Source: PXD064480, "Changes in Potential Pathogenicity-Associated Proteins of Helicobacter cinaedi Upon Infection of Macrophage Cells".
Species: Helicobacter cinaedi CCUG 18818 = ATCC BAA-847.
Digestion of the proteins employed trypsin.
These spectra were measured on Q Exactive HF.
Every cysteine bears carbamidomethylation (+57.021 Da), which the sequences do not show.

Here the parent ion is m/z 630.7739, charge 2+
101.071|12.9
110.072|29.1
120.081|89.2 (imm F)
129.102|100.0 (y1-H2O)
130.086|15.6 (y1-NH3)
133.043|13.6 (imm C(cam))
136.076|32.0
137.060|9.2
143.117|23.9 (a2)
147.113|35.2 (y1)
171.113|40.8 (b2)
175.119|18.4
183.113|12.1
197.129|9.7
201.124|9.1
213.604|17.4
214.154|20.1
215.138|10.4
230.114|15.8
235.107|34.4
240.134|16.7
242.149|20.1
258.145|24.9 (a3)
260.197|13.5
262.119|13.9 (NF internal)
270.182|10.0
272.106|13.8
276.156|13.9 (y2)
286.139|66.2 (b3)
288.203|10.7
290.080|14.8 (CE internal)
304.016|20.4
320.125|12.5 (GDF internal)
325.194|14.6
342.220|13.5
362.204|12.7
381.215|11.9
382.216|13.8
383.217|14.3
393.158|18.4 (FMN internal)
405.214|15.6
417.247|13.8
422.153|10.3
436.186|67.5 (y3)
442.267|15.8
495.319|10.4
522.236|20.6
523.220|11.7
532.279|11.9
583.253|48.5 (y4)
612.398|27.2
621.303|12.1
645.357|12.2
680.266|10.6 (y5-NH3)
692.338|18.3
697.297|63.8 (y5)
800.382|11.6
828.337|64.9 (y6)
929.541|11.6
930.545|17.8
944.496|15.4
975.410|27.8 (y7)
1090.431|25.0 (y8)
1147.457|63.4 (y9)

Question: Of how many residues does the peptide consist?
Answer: Length: 10 residues.

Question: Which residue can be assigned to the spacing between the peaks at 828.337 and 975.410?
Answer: gap=147.073; residue=phenylalanine (F); residue mass=147.068

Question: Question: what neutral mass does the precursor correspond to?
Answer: In daltons, 1259.533, from (m/z − 1.00728) × 2.

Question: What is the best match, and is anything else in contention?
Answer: {"LGDFMNFCEK": "99%"}

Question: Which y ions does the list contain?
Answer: y1, y2, y3, y4, y5, y6, y7, y8 and y9.

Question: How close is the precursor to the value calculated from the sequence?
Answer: Error +1.4 ppm vs. calculated m/z 630.7730.

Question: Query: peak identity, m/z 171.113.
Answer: The annotation at m/z 171.113 is b2, which stands for the first 2 residues (LG), charge 1+.